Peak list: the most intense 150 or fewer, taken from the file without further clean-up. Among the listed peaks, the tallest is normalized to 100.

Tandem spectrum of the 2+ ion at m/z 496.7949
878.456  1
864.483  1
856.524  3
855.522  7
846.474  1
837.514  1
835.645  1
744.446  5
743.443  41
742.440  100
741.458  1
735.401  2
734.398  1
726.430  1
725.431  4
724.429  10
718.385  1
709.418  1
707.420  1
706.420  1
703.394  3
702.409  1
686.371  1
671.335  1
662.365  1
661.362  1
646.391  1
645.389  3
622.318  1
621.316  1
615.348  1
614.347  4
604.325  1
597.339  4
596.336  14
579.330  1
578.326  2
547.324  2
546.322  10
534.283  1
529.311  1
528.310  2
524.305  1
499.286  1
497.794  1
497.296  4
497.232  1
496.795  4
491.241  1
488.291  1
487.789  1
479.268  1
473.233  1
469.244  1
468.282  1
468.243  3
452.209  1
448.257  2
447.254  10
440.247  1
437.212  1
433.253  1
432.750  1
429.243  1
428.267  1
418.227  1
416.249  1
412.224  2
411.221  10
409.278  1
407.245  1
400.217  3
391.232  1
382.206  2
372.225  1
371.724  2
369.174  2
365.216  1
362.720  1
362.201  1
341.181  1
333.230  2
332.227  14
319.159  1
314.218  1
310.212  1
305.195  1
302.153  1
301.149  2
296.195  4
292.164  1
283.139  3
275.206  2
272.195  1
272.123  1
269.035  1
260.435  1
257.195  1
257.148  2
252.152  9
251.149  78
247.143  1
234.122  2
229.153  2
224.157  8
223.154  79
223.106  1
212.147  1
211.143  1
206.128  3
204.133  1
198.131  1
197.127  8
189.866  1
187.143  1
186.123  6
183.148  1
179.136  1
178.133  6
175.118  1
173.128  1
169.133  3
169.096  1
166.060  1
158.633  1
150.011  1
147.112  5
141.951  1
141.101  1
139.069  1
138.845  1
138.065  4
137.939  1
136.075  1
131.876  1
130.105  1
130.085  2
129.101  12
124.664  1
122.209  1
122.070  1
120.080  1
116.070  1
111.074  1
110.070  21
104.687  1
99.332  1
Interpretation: HLPVVN[Deamidated]GKK (0.99)
Modifications: deamidation on N6
Formula: C45H77N13O12
Mass error: -6.3 ppm
Share of listed intensity explained: 85%
Backbone bonds with an ion: 8 of 8
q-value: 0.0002
Observed mass: 991.575 Da
Peak annotations: 742.440 y_7, 223.154 a_2, 251.149 b_2, 743.443 y_7 M+1, 110.070 H immonium, 332.227 y_3, 596.336 internal PVVN[Deamidated]GK, 129.101 y_1-H2O, 411.221 internal PVVN[Deamidated], 447.254 y_4, 546.322 y_5, 252.152 b_2 M+1, 224.157 a_2 M+1, 197.127 internal PV, 855.522 y_8, 186.123 internal GK, 744.446 y_7 M+2, 147.112 y_1, 497.296 prec++ M+1, 496.795 prec++, 296.195 internal PVV, 597.339 internal PVVN[Deamidated]GK M+1, 169.133 internal PV-CO, 856.524 y_8 M+1, 645.389 y_6, 468.243 internal PVVN[Deamidated]G, 400.217 internal VN[Deamidated]GK, 547.324 y_5 M+1, 130.085 y_1-NH3, 412.224 internal PVVN[Deamidated] M+1, 448.257 y_4 M+1, 301.149 internal N[Deamidated]GK, 275.206 y_2, 371.724 y_7++, 333.230 y_3 M+1, 429.243 y_4-H2O, 661.362 b_6, 646.391 y_6 M+1, 198.131 internal PV M+1, 257.195 y_2-H2O, 718.385 b_7, 111.074 H immonium M+1, 846.474 b_8, 662.365 b_6 M+1, 372.225 y_7++ M+1, 314.218 y_3-H2O, 130.105 y_1-H2O M+1, 428.267 y_8++, 409.278 internal LPVV, 469.244 internal PVVN[Deamidated]G M+1, 497.794 prec++ M+2, 302.153 internal N[Deamidated]GK M+1, 487.789 prec-H2O++, 310.212 internal LPV, 272.123 internal VN[Deamidated]G, 488.291 prec-H2O++ M+1, 211.143 internal LP, 183.148 internal LP-CO

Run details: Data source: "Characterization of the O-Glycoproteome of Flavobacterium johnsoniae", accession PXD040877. The sample material stems from Flavobacterium johnsoniae UW101. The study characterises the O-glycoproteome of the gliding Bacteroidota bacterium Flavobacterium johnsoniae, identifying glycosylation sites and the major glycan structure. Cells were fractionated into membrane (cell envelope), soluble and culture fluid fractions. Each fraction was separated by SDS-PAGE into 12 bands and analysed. Sample details: strain: UW101; material: soluble fraction; extract: SDS-PAGE gel bands, trypsin digest. Proteolysis was carried out with trypsin. Instrument for these spectra: Orbitrap Fusion Lumos.